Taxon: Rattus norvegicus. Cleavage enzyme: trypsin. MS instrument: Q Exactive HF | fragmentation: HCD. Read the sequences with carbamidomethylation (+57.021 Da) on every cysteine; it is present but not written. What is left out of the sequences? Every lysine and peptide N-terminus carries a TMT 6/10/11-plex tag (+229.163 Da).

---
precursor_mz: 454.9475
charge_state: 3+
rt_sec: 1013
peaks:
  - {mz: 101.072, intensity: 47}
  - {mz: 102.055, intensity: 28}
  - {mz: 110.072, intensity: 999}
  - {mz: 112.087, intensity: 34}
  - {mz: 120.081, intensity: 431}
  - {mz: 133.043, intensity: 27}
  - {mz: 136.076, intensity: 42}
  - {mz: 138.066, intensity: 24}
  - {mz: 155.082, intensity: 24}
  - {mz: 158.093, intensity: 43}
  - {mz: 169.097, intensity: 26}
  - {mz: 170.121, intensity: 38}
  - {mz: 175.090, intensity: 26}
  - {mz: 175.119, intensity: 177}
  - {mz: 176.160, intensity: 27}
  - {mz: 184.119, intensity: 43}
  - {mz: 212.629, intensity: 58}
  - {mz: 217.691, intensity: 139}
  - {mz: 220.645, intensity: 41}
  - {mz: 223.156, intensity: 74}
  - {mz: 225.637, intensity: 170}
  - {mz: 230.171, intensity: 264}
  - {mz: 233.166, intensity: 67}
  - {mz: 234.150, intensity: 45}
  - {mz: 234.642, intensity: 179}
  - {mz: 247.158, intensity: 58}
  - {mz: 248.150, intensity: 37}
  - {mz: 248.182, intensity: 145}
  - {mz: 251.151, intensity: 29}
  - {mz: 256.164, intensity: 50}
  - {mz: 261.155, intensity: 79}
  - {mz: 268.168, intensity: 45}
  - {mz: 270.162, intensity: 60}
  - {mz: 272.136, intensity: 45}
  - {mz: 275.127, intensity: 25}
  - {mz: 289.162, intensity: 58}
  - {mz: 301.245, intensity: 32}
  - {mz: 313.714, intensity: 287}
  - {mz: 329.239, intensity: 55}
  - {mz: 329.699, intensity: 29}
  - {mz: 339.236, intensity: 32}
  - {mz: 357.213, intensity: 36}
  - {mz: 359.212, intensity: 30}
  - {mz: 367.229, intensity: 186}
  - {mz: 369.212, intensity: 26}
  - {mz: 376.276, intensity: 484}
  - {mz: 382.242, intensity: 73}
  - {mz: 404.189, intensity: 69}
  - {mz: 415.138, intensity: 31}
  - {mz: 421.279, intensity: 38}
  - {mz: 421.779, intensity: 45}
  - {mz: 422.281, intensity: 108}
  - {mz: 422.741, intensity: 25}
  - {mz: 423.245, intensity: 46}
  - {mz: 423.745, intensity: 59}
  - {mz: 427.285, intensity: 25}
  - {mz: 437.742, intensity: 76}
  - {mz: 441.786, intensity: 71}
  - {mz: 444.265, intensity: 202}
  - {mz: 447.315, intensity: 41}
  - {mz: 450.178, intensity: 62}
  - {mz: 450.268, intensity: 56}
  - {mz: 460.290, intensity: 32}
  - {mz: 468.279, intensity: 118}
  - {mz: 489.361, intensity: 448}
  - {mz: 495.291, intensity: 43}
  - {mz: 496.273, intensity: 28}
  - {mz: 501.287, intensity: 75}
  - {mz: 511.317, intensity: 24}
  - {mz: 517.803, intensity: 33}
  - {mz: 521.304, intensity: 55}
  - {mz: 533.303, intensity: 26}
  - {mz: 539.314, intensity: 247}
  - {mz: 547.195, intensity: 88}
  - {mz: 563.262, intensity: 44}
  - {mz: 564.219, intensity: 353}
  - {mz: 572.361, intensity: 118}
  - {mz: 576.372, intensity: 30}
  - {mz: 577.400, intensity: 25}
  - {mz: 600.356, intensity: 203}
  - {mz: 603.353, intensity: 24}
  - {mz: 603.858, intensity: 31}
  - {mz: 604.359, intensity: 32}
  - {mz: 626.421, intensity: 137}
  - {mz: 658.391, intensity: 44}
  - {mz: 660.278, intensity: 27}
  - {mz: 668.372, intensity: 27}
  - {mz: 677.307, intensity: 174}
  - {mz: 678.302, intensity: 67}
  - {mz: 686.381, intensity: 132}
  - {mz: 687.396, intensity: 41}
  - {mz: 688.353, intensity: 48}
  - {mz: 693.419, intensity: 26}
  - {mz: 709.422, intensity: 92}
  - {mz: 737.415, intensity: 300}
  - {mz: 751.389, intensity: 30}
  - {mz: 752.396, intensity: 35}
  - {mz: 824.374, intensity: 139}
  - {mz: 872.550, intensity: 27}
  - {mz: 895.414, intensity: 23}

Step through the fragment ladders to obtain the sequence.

The 3+ precursor ion, m/z 454.9475, has neutral mass 1361.821 Da.

Series: y; read from: C-terminus; start: water plus a proton (19.018):
y1 376.276: +357.258 = K(+229.16)
y2 489.361: +113.085 = L/I
y3 626.421: +137.060 = H
Subtracting the last y ion from MH+: 736.41 = a stretch that the mass alone does not identify

We read the b series from the N-terminus, starting from a proton (1.007):
b1 329.239: +328.232 = V with the terminal +229.16
b2 444.265: +115.026 = a gap consistent with D
b3 501.287: +57.022 = G
b4 600.356: +99.069 = V
b5 737.415: +137.059 = H
From the final b ion to the whole peptide (MH+ minus water): 607.40 = a stretch that the mass alone does not identify

Together the steps give V<gap 115.026>GVHHLK, with each open stretch written as its mass. I and L are not distinguished.

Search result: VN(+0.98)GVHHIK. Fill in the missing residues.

- N(+0.98): calculated 115.027, observed 115.026
Calculated mass 1361.819 Da; observed 1361.821 Da.

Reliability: 99%
Labelled peaks:
110.072	H immonium
230.171	tag ion
301.245	a1
313.714	y3^2
329.239	b1
369.212	b5^2
376.276	y1
382.242	y4^2
437.742	b6^2
444.265	b2
460.290	y6^2
489.361	y2
501.287	b3
517.803	y7^2
572.361	a4
600.356	b4
626.421	y3
709.422	a5
737.415	b5